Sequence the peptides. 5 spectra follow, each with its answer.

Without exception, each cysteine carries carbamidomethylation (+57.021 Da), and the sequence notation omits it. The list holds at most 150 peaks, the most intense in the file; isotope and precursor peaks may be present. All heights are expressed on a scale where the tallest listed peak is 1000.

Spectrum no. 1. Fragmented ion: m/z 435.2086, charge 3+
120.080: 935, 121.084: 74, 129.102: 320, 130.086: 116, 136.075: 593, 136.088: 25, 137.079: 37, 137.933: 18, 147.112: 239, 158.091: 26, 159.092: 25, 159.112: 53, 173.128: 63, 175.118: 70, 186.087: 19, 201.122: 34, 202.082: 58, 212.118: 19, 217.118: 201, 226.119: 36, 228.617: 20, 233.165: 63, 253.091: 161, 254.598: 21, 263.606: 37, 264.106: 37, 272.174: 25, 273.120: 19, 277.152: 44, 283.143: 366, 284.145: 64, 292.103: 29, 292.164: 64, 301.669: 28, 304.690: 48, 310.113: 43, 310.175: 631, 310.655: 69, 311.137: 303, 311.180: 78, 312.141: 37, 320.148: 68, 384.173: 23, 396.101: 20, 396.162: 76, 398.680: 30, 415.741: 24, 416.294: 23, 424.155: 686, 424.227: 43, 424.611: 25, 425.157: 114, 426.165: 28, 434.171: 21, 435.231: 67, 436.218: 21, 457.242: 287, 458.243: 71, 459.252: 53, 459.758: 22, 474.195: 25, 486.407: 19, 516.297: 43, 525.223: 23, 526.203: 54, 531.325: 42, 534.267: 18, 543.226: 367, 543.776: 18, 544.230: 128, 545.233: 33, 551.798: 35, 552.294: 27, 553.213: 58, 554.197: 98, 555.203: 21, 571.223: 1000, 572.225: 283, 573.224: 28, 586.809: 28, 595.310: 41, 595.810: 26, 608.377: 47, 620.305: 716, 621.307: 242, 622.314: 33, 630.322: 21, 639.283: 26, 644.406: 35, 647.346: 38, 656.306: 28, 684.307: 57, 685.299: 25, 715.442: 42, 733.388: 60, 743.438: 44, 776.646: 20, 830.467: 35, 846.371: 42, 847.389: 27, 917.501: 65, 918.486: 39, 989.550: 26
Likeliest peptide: HDGNFIYFYK (prob. 0.99)
Chemical formula: C64H82N14O16
Organism: Caenorhabditis elegans
Fragment assignments: 571.223 -> b5; 120.080 -> immonium F; 620.305 -> y4; 424.155 -> b4; 310.175 -> y2; 136.075 -> immonium Y; 543.226 -> a5; 283.143 -> int YF-CO; 129.102 -> y1-H2O; 311.137 -> int YF; 457.242 -> y3; 572.225 -> b5 13C; 621.307 -> y4 13C; 147.112 -> y1; 253.091 -> b2; 544.230 -> a5 13C; 130.086 -> y1-NH3; 425.157 -> b4 13C; 554.197 -> b5-NH3; 311.180 -> y2 13C; 396.162 -> a4; 121.084 -> immonium F 13C; 458.243 -> y3 13C; 310.655 -> y4++; 284.145 -> int YF-CO 13C; 292.164 -> y2-H2O; 733.388 -> y5; 553.213 -> b5-H2O; 684.307 -> b6; 277.152 -> int IY; 310.113 -> b3; 312.141 -> int YF 13C; 137.079 -> immonium Y 13C; 622.314 -> y4 13C2; 545.233 -> a5 13C2; 292.103 -> b3-H2O; 573.224 -> b5 13C2; 555.203 -> b5-NH3 13C

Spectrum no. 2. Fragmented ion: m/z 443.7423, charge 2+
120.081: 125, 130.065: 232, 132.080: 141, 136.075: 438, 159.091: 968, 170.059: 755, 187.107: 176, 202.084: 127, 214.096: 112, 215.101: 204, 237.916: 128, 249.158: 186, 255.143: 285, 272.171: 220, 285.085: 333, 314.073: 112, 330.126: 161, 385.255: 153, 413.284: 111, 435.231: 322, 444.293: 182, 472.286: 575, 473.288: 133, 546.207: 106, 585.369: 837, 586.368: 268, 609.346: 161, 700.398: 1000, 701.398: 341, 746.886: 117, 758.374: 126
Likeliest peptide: WDLSLPR (prob. 0.99)
Chemical formula: C41H63N11O11
Organism: Caenorhabditis elegans
Fragment assignments: 700.398 -> y6; 159.091 -> immonium W; 585.369 -> y5; 472.286 -> y4; 701.398 -> y6 13C; 435.231 -> precursor-NH3++; 255.143 -> y2-NH3; 586.368 -> y5 13C; 272.171 -> y2; 385.255 -> y3; 473.288 -> y4 13C

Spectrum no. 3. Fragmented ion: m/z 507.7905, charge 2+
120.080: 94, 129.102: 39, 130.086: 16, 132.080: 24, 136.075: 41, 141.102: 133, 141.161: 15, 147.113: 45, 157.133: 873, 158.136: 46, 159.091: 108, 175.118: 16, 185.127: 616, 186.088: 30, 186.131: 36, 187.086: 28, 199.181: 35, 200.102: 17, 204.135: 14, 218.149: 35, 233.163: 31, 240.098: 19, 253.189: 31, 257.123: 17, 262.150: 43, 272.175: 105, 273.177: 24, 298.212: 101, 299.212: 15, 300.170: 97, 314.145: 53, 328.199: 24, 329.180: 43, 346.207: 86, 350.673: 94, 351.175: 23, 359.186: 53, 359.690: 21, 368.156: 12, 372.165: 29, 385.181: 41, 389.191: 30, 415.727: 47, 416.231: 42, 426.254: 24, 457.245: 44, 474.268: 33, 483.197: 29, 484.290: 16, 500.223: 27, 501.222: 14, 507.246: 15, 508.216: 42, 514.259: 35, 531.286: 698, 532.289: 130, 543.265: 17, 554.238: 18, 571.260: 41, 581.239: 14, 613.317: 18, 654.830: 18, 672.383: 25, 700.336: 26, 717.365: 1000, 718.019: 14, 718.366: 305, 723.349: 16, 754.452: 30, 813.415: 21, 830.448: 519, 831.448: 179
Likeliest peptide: AIIWGQQAK (prob. 0.99)
Chemical formula: C47H75N13O12
Organism: Caenorhabditis elegans
Fragment assignments: 717.365 -> y6; 157.133 -> a2; 531.286 -> y5; 185.127 -> b2; 830.448 -> y7; 718.366 -> y6 13C; 831.448 -> y7 13C; 532.289 -> y5 13C; 159.091 -> immonium W; 272.175 -> int IW-CO; 298.212 -> b3; 300.170 -> int IW; 350.673 -> y6-NH3++; 346.207 -> y3; 314.145 -> int GQQ; 359.186 -> y6++; 415.727 -> y7++; 158.136 -> a2 13C; 147.113 -> y1; 329.180 -> y3-NH3; 416.231 -> y7++ 13C; 385.181 -> int GQQA; 129.102 -> y1-H2O; 186.131 -> b2 13C; 218.149 -> y2; 514.259 -> y5-NH3; 474.268 -> y4; 186.088 -> int GQ; 372.165 -> int WGQ; 500.223 -> int WGQQ; 700.336 -> y6-NH3; 273.177 -> int IW-CO 13C; 328.199 -> y3-H2O; 351.175 -> y6-NH3++ 13C; 813.415 -> y7-NH3; 359.690 -> y6++ 13C; 257.123 -> int QQ; 200.102 -> int QA; 484.290 -> b4; 130.086 -> y1-NH3; 501.222 -> int WGQQ 13C

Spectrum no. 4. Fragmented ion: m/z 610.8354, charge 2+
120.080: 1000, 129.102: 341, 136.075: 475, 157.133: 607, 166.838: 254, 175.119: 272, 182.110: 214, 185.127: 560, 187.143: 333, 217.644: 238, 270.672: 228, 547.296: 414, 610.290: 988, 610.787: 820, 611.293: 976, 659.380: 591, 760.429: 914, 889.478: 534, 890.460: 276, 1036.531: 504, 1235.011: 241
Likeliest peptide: ALFETGSQIVR (prob. 0.99)
Chemical formula: C54H89N15O17
Organism: Caenorhabditis elegans
Fragment assignments: 120.080 -> immonium F; 760.429 -> y7; 157.133 -> a2; 659.380 -> y6; 185.127 -> b2; 889.478 -> y8; 1036.531 -> y9; 175.119 -> y1

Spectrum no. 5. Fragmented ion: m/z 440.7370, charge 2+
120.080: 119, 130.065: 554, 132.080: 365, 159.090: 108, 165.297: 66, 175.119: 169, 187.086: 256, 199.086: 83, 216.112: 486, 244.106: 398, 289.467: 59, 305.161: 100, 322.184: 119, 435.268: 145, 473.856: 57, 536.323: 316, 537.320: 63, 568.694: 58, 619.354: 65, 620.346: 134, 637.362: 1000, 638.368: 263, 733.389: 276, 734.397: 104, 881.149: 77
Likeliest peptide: GWTTIFR (prob. 0.99)
Chemical formula: C42H61N11O10
Fragment assignments: 637.362 -> y5; 216.112 -> a2; 244.106 -> b2; 536.323 -> y4; 638.368 -> y5 13C; 175.119 -> y1; 435.268 -> y3; 120.080 -> immonium F; 322.184 -> y2; 159.090 -> immonium W; 305.161 -> y2-NH3; 619.354 -> y5-H2O

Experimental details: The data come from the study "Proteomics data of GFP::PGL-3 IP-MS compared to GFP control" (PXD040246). This one is from Caenorhabditis elegans. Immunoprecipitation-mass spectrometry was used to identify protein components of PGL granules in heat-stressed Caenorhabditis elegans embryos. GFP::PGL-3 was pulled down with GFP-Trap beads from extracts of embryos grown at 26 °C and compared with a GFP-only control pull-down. Sample details: material: embryos; treatment: heat stress (26 °C); extract: GFP-Trap immunoprecipitation. Digestion was done with trypsin. Instrument and fragmentation method: Orbitrap Exploris 480, HCD.